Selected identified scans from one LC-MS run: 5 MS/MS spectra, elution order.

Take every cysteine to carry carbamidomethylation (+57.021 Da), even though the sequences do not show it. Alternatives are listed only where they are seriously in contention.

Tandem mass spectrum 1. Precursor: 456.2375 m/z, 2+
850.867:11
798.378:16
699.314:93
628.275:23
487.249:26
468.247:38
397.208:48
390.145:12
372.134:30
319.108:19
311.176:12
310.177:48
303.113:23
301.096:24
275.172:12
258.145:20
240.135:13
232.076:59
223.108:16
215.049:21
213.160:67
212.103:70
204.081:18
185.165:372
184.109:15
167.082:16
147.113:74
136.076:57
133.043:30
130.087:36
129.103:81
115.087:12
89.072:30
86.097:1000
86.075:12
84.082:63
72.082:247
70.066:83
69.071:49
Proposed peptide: IVACASYK
Confidence: 99%
Alternative assignments: -
Assignments: 72.082 is V immonium; 84.082 is K-NH3 immonium; 86.097 is L/I immonium; 129.103 is y1-H2O; 130.087 is y1-NH3; 133.043 is C(cam) immonium; 136.076 is Y immonium; 147.113 is y1; 185.165 is a2; 204.081 is int AC-CO; 213.160 is b2; 232.076 is int AC; 301.096 is int CAS-H2O; 303.113 is int ACA; 310.177 is y2; 319.108 is int CAS; 390.145 is int ACAS; 397.208 is y3; 468.247 is y4; 628.275 is y5; 699.314 is y6; 798.378 is y7

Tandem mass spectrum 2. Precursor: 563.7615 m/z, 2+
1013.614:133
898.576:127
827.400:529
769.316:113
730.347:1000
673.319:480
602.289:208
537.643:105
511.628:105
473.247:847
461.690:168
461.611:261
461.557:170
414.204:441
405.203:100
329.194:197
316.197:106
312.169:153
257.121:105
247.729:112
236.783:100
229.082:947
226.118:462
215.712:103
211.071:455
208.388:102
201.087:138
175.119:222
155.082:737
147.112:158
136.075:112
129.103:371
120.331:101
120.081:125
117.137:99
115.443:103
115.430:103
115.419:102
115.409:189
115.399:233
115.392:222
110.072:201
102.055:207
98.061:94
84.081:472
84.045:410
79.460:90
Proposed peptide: [+42.0106]-EGAPGAEGSPGR
Confidence: 99%
Alternative assignments: -
Assignments: 84.045 is E-H2O immonium; 102.055 is E immonium; 155.082 is int PG; 175.119 is y1; 201.087 is a2; 211.071 is b2-H2O; 226.118 is int GAP; 229.082 is b2; 312.169 is y3-NH3; 329.194 is y3; 405.203 is y9-H2O(2+); 414.204 is y9(2+); 473.247 is y5; 602.289 is y6; 730.347 is y8; 827.400 is y9

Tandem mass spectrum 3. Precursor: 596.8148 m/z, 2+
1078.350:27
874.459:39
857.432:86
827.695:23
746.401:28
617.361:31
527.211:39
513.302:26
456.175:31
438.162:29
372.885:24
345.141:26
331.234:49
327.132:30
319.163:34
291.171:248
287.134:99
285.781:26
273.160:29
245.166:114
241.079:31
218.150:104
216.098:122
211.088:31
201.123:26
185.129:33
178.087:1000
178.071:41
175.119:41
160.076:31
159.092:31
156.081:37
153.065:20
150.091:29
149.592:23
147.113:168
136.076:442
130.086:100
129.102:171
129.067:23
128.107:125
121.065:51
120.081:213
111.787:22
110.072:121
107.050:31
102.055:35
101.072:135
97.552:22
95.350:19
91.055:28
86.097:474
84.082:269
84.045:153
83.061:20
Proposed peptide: [+42.0106]-YIQESQALAK
Confidence: 99%
Alternative assignments: -
Assignments: 84.045 is E-H2O immonium; 84.082 is K-NH3 immonium; 86.097 is L/I immonium; 101.072 is Q immonium; 102.055 is E immonium; 129.102 is y1-H2O; 130.086 is y1-NH3; 136.076 is Y immonium; 147.113 is y1; 178.087 is a1; 185.129 is int AL; 201.123 is y2-NH3; 216.098 is int SQ; 218.150 is y2; 287.134 is int SQA; 291.171 is a2; 319.163 is b2; 327.132 is int QES-H2O; 331.234 is y3; 345.141 is int QES; 513.302 is y5-NH3; 617.361 is y6; 746.401 is y7; 857.432 is y8-NH3; 874.459 is y8

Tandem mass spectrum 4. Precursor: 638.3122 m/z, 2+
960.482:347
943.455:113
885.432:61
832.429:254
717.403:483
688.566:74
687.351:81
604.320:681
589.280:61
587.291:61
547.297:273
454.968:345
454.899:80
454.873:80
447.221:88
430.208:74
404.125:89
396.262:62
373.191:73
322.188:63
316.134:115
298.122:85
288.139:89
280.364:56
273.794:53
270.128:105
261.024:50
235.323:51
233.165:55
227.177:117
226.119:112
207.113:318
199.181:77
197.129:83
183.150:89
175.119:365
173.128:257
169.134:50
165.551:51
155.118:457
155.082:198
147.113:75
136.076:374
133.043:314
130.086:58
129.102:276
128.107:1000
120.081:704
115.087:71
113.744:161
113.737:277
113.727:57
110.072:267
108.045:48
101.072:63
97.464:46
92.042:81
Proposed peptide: [+42.0106]-LCQDLGPGAFR
Confidence: 99%
Alternative assignments: -
Assignments: 101.072 is Q immonium; 120.081 is F immonium; 128.107 is a1; 133.043 is C(cam) immonium; 155.082 is int GP; 175.119 is y1; 226.119 is int PGA; 288.139 is a2; 298.122 is b2-H2O; 316.134 is b2; 322.188 is y2; 404.125 is int CQD; 547.297 is y5; 587.291 is y6-NH3; 604.320 is y6; 717.403 is y7; 832.429 is y8; 943.455 is y9-NH3; 960.482 is y9

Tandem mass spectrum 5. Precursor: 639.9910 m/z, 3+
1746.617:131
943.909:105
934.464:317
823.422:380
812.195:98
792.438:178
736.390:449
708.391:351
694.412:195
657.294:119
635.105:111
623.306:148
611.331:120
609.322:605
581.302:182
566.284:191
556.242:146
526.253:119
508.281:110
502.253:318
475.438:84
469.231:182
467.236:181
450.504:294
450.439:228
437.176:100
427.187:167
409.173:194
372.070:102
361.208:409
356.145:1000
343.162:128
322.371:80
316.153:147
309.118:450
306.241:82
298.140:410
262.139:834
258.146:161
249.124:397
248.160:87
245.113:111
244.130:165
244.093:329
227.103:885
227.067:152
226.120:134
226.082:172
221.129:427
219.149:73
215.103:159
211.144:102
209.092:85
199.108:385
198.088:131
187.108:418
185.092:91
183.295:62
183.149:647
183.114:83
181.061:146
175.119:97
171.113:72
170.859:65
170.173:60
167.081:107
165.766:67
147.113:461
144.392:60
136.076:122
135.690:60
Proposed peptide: PIPEELGMVQ[+0.9840]DVTFVDK
Confidence: 90%
Alternative assignments: PIPEELGMVQDVTFVDK picked at isotope +1 (prob. 10%)
Deamidation and a 13C precursor both add about 1 Da.
Assignments for the first candidate: 147.113 is y1; 183.149 is a2; 211.144 is b2; 244.130 is y2-H2O; 245.113 is y2-NH3; 262.139 is y2; 298.140 is int DVT-H2O; 316.153 is int DVT; 356.145 is int PEE; 361.208 is y3; 469.231 is int IPEE; 508.281 is y4; 526.253 is int PEELG; 566.284 is b5; 609.322 is y5; 657.294 is int PEELGM; 708.391 is y6; 736.390 is b7; 823.422 is y7; 934.464 is y8-H2O

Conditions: Sample species: Homo sapiens. The study profiles the proteome of extracellular vesicles (exosomes) released by four Merkel cell carcinoma cell lines, to find vesicle proteins shared across lines and linked to motility, metastasis and tumour progression. Vesicles from each cell line were analysed in a single initial run and in two further triplicate series. The sample was digested using trypsin. Fragmentation used: HCD.